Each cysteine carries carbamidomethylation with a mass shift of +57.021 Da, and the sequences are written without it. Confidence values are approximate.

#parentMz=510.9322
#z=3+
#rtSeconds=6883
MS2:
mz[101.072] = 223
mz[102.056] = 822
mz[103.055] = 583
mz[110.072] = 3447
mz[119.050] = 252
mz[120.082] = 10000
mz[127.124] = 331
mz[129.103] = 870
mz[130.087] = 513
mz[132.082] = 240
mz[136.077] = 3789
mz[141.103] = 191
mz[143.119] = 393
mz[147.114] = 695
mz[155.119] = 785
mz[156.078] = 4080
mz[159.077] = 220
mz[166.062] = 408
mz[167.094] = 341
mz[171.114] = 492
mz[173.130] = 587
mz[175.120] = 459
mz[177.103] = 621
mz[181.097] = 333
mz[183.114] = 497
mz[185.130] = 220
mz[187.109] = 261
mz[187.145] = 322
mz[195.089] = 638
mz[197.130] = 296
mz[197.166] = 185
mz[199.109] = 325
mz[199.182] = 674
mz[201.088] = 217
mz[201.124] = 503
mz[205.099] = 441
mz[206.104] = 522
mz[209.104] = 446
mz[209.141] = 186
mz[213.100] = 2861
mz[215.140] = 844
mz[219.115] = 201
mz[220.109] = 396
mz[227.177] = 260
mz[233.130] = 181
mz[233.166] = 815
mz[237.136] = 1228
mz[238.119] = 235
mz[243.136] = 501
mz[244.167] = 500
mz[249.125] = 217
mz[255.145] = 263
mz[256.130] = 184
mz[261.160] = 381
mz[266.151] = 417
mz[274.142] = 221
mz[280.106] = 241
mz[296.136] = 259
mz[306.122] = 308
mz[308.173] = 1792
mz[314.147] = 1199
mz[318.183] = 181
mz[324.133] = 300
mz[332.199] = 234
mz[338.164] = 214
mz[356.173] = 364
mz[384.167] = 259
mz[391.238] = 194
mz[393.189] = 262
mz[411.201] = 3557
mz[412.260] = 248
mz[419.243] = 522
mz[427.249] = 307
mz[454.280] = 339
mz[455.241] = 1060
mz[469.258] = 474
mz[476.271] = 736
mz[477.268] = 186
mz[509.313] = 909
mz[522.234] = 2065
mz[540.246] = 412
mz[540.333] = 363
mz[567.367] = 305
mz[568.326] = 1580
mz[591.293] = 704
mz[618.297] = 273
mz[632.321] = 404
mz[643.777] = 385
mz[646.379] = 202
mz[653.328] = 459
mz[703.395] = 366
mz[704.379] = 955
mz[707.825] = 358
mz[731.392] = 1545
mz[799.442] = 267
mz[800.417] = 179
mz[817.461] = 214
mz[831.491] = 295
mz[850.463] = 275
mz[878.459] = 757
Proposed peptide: VHAFLYFIEPTGH
Posterior probability: 0.99
Formula: C75H103N17O18 | Mass error: +5.3 ppm | Bonds covered: 11 of 12 | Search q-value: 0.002 | Measured neutral mass: 1529.775 Da | Termini: one end was not made by the enzyme
Annotated peaks: imm(E) at 102.056, imm(H) at 110.072, imm(F) at 120.082, imm(Y) at 136.077, y1 at 156.078, TG internal at 159.077, PT-CO internal at 171.114, PT-H2O internal at 181.097, y2-H2O at 195.089, PT internal at 199.109, y4^2 at 206.104, HA internal at 209.104, a2 at 209.141, y2 at 213.100, IE-CO internal at 215.140, AF internal at 219.115, FL-CO internal at 233.166, b2 at 237.136, PTG-H2O internal at 238.119, IE internal at 243.136, PTG internal at 256.130, FL internal at 261.160, y3-H2O at 296.136, b3 at 308.173, y3 at 314.147, AFL internal at 332.199, HAF internal at 356.173, y4-H2O at 393.189, y4 at 411.201, a4 at 427.249, b4 at 455.241, HAFL internal at 469.258, y5-H2O at 522.234, y5 at 540.246, a5 at 540.333, b5 at 568.326, y6 at 653.328, a6 at 703.395, b6 at 731.392, a7 at 850.463, b7 at 878.459

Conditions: organism=Candida albicans. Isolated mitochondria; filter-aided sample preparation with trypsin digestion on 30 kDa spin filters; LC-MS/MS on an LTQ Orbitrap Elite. Conditions of this sample: material: isolated mitochondria; extract: FASP trypsin digest. The proteins underwent trypsin digestion. The peptide ions were fragmented by HCD; the mass spectrometer was LTQ Orbitrap Elite.